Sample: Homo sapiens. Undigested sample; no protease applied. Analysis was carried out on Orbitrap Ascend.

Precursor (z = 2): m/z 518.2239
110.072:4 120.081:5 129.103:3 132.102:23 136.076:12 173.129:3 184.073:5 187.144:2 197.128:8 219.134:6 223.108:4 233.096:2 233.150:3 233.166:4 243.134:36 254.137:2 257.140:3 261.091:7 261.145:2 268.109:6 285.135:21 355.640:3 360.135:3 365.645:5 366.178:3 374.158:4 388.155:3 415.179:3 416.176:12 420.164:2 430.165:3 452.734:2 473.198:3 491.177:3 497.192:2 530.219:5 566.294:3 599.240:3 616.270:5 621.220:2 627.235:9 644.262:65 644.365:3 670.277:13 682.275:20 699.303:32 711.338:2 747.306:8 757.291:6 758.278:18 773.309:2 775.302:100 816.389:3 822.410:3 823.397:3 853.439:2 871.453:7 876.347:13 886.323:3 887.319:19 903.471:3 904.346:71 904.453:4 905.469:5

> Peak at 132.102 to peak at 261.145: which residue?
With a residue mass of 129.043, glutamate (E) matches the gap of 129.043.

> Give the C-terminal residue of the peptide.
Leucine or isoleucine (L/I)

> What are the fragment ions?
ion	m/z
b7	775.302
b8	904.346
b6	644.262
y2-H2O	243.134
y1	132.102
b2	285.135
b8-NH3	887.319
b7-NH3	758.278
a8	876.347
b3	416.176
b6-NH3	627.235
a7	747.306
int ME	261.091
b7-H2O	757.291
immonium F	120.081
b5	530.219
a6	616.270
immonium H	110.072
a2	257.140
int MGGN	360.135
b7++	388.155
b4	473.198
y2	261.145
int ME-CO	233.096

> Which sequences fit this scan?
FHMGGNMEL
Chance of being right: 0.99

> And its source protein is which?
Beta-sarcoglycan (SGCB, Q16585), residues 241 to 249.

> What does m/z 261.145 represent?
m/z: 261.145 | Ion: y2 | Description: the last 2 residues (EL), charge 1+

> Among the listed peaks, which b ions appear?
b2, b3, b4, b5, b6, b7 and b8.

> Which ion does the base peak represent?
That peak, m/z 775.302, is b7: the first 7 residues (FHMGGNM), charge 1+.